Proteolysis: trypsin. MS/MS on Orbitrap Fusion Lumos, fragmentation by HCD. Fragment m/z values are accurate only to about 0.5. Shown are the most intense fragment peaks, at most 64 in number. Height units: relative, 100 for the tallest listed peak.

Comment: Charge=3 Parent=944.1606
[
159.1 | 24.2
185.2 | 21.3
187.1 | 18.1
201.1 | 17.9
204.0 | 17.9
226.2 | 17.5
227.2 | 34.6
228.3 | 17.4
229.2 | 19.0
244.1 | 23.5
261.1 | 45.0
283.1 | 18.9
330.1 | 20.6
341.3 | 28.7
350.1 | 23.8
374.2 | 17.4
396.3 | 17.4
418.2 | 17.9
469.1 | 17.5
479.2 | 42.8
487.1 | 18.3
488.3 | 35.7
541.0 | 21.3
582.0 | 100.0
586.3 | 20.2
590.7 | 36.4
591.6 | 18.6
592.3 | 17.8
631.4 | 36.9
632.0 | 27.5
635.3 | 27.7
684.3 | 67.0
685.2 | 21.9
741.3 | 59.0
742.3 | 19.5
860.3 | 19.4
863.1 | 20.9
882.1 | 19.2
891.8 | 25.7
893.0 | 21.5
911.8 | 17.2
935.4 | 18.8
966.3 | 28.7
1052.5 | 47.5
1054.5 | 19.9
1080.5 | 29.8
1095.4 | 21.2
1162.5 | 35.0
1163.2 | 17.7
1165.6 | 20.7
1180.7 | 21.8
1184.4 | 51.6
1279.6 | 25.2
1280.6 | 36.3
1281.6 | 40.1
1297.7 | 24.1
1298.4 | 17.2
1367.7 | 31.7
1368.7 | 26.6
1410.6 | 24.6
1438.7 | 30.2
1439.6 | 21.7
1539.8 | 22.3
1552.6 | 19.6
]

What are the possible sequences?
{"RLDSIVGPQLTVLASDIC(cam)EQFNINK": "99%"}

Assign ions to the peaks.
261.1: y2; 374.2: y3; 488.3: y4; 635.3: y5; 1052.5: y8; 1165.6: y9; 1280.6: y10; 1367.7: y11; 1438.7: y12; 1281.6: y23²⁺; 684.3: b6; 741.3: b7; 1180.7: b11; 590.7: b11²⁺; 1279.6: b12; 244.1: y2-NH3; 631.4: b12-H2O²⁺; 1163.2: b21-H2O²⁺; 685.2: b6 isotope; 742.3: b7 isotope; 1368.7: y11 isotope; 1439.6: y12 isotope

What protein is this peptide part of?
Vacuolar fusion protein CCZ1 homolog (CCZ1, P86791, Homo sapiens), residues 341 to 365.